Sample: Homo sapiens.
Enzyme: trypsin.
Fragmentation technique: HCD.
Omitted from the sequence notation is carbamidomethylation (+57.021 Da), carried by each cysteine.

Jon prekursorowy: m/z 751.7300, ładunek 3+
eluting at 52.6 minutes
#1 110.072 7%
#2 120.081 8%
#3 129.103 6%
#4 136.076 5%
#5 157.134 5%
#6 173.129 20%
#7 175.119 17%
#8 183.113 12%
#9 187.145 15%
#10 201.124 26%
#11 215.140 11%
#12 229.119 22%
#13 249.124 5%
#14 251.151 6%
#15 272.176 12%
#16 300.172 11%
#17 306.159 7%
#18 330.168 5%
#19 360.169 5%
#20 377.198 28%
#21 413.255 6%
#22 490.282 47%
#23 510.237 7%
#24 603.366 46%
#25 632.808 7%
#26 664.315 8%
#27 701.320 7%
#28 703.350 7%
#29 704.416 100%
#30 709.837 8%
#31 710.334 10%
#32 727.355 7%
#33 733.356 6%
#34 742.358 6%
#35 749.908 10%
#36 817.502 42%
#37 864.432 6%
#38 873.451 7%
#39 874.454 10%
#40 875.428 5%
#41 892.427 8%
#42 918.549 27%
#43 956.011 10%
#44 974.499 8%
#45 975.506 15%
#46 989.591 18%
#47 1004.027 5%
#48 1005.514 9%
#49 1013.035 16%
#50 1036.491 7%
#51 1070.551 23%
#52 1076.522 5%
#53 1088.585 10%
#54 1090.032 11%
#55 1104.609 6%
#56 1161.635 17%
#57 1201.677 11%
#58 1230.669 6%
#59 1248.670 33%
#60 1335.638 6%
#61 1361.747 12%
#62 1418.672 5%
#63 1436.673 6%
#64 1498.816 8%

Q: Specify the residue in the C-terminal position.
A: That is arginine (R).

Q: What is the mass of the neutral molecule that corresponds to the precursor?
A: 2252.168 Da [(m/z − 1.00728) × 3].

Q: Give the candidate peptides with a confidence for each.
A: LDNGNLQHLSGN[Deamidated]ATLTLIAMR
Reliability: 0.99

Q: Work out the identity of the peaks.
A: immonium H (110.072); y1 (175.119); TL-28 internal (187.145); a2 (201.124); TL internal (215.140); b2 (229.119); HL internal (251.151); y2 (306.159); y3-17 (360.169); y3 (377.198); y4 (490.282); y5 (603.366); b12^2 (632.808); y6 (704.416); b14-18^2 (709.837); b14-17^2 (710.334); y14^2 (749.908); y7 (817.502); a8 (864.432); b17-18^2 (873.451); b8 (892.427); y8 (918.549); y18^2 (956.011); b19^2 (974.499); y9 (989.591); y19-18^2 (1004.027); b9 (1005.514); y19^2 (1013.035); y20^2 (1070.551); y10 (1104.609); y11 (1161.635); y12-18 (1230.669); y12 (1248.670); b13 (1335.638); y13 (1361.747); b14-18 (1418.672); b14 (1436.673); y14 (1498.816)

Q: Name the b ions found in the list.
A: b2, b8, b9, b12, b13, b14 and b19.

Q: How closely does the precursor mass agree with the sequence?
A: We calculate m/z 751.7267, so the error is +4.4 ppm.